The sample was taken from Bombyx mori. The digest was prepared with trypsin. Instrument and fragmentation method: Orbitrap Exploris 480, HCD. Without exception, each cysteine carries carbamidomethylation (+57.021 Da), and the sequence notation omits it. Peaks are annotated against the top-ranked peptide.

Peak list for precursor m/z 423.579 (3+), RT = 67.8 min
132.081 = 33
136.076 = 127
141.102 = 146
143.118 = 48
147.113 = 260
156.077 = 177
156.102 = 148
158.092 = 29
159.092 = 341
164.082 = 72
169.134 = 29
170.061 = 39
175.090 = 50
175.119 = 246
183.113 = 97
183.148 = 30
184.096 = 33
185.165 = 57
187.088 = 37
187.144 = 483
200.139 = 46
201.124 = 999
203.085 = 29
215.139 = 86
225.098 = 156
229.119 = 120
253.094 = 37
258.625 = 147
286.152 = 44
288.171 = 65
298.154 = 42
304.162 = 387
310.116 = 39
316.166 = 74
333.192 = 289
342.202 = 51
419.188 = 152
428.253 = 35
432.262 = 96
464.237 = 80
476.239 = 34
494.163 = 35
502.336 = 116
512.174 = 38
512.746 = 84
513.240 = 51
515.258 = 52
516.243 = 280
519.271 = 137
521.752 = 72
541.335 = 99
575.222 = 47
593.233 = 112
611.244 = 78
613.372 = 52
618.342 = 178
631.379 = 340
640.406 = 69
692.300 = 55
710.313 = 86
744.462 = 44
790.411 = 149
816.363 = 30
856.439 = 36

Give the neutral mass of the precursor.
1267.715 Da, calculated as (m/z − 1.00728) × 3.

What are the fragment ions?
141.102 -> b3-H2O++ | 158.092 -> y1-NH3+ | 175.119 -> y1+ | 183.113 -> b2-NH3+ | 200.139 -> b2+ | 258.625 -> y4++ | 286.152 -> y2-H2O+ | 304.162 -> y2+ | 342.202 -> VEI internal | 419.188 -> y3+ | 428.253 -> b4+ | 516.243 -> y4+ | 541.335 -> b5+ | 640.406 -> b6+

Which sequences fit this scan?
AKVEIVLPN(+0.98)ER (confidence 0.99)

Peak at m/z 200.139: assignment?
Peak at m/z 200.139, assigned b2+: the first 2 residues (AK), charge 1+.